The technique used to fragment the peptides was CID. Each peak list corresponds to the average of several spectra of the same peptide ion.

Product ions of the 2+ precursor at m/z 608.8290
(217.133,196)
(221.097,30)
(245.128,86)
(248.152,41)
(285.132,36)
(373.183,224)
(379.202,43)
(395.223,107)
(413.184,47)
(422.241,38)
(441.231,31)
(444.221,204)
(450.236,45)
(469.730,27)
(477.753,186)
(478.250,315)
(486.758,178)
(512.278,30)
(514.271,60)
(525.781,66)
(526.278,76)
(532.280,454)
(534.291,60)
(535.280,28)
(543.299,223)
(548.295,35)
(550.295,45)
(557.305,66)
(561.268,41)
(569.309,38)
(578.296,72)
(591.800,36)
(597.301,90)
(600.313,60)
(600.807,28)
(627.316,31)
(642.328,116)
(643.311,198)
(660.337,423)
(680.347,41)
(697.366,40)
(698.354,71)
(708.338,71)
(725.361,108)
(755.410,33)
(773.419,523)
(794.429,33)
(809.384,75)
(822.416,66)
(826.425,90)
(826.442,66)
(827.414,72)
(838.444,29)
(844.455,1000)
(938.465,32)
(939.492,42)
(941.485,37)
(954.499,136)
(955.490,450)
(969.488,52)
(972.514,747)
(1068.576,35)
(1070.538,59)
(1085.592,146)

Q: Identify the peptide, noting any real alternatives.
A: MLQAIQHFTK, probability 0.99

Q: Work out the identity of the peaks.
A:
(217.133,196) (a_2)
(221.097,30) (n/a)
(245.128,86) (b_2)
(248.152,41) (n/a)
(285.132,36) (internal HF)
(373.183,224) (b_3)
(379.202,43) (internal IQH)
(395.223,107) (y_3)
(413.184,47) (internal QHF)
(422.241,38) (n/a)
(441.231,31) (n/a)
(444.221,204) (b_4)
(450.236,45) (internal AIQH)
(469.730,27) (n/a)
(477.753,186) (y_8-H2O++)
(478.250,315) (y_8-NH3++)
(486.758,178) (y_8++)
(512.278,30) (n/a)
(514.271,60) (y_4-H2O)
(525.781,66) (n/a)
(526.278,76) (n/a)
(532.280,454) (y_4)
(534.291,60) (y_9-H2O++)
(535.280,28) (n/a)
(543.299,223) (y_9++)
(548.295,35) (n/a)
(550.295,45) (n/a)
(557.305,66) (b_5)
(561.268,41) (n/a)
(569.309,38) (n/a)
(578.296,72) (n/a)
(591.800,36) (n/a)
(597.301,90) (n/a)
(600.313,60) (n/a)
(600.807,28) (n/a)
(627.316,31) (n/a)
(642.328,116) (y_5-H2O)
(643.311,198) (y_5-NH3)
(660.337,423) (y_5)
(680.347,41) (n/a)
(697.366,40) (n/a)
(698.354,71) (n/a)
(708.338,71) (n/a)
(725.361,108) (n/a)
(755.410,33) (y_6-H2O)
(773.419,523) (y_6)
(794.429,33) (a_7)
(809.384,75) (n/a)
(822.416,66) (b_7)
(826.425,90) (n/a)
(826.442,66) (y_7-H2O)
(827.414,72) (n/a)
(838.444,29) (n/a)
(844.455,1000) (y_7)
(938.465,32) (n/a)
(939.492,42) (n/a)
(941.485,37) (a_8)
(954.499,136) (y_8-H2O)
(955.490,450) (y_8-NH3)
(969.488,52) (b_8)
(972.514,747) (y_8)
(1068.576,35) (y_9-NH3)
(1070.538,59) (b_9)
(1085.592,146) (y_9)

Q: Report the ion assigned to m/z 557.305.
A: Identity of m/z 557.305: b_5 - the first 5 residues (MLQAI), charge 1+.